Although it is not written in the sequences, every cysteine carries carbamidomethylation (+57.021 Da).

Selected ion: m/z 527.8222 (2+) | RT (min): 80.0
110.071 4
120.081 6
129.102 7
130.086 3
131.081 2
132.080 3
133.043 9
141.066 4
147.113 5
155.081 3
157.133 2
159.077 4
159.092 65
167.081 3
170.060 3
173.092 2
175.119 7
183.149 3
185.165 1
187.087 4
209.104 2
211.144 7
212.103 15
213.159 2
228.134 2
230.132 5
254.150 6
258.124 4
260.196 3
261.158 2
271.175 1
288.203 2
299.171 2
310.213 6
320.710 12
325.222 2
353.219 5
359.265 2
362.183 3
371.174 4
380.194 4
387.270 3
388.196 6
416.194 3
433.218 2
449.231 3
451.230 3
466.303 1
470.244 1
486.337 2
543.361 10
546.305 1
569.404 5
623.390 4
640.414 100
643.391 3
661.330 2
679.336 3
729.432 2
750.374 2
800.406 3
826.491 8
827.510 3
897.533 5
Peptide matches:
1. LNAIAAIAAAR	very likely
Mods: none
Calculated monoisotopic mass: 1053.6295 Da
Precursor error: +0.3 ppm
Protein: UDP-N-acetylmuramate--L-alanyl-gamma-D-glutamyl-meso-2,6-diaminoheptandioate ligase (mpl, Q1LIU4)
Organism: Cupriavidus metallidurans
Marked peaks: 175.12 [y1] | 643.39 [y7] | 827.51 [y9] | 228.13 [b2] | 299.17 [b3] | 271.18 [a3]
Probably co-isolated: ASAWPGVVIR (2+, m/z 528.30): 159.08 [b2] | 288.20 [y2] | 387.27 [y3] | 416.19 [b4] | 486.34 [y4] | 543.36 [y5] | 640.41 [y6] | 826.49 [y7] | 897.53 [y8]

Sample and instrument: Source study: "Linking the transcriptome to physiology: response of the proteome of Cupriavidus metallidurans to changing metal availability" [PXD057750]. The origin of the sample is Cupriavidus metallidurans CH34. The protease used was trypsin. Which instrument and fragmentation? Orbitrap Exploris 480 and HCD.